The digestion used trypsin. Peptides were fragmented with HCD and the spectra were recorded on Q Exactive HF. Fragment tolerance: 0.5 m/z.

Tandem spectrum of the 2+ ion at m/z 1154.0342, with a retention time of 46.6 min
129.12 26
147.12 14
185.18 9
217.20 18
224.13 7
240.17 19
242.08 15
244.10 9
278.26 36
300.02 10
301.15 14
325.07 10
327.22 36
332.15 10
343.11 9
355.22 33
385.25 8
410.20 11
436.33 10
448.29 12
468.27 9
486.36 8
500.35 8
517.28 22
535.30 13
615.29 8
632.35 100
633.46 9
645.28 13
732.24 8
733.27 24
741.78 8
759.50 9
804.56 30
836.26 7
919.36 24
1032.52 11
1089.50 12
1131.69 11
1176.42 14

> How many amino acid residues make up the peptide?
The peptide is 22 residues long.

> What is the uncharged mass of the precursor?
2306.054 Da, which is the difference m/z − 1.00728 multiplied by 2.

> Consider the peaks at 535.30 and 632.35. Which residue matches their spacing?
Observed difference: 97.05. Matching residue: proline (P). Residue mass: 97.05.

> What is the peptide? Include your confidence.
SEGNEKSEDAEVLDATPSGIMK, 99%

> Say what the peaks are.
y1	147.12
y2	278.26
y4	448.29
y5	535.30
y6	632.35
y7	733.27
y8	804.56
y9	919.36
y10	1032.52
y11	1131.69
b2	217.20
b5	517.28
b6	645.28
b7	732.24
b11	1176.42
y1-H2O	129.12
y6-NH3	615.29
b5-NH3	500.35
y6 M+1	633.46

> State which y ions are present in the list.
y1, y2, y4, y5, y6, y7, y8, y9, y10 and y11.

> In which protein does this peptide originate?
WD repeat-containing protein 44 (WDR44, Q5JSH3), residues 865 to 886.

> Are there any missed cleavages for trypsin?
1 missed: after K6.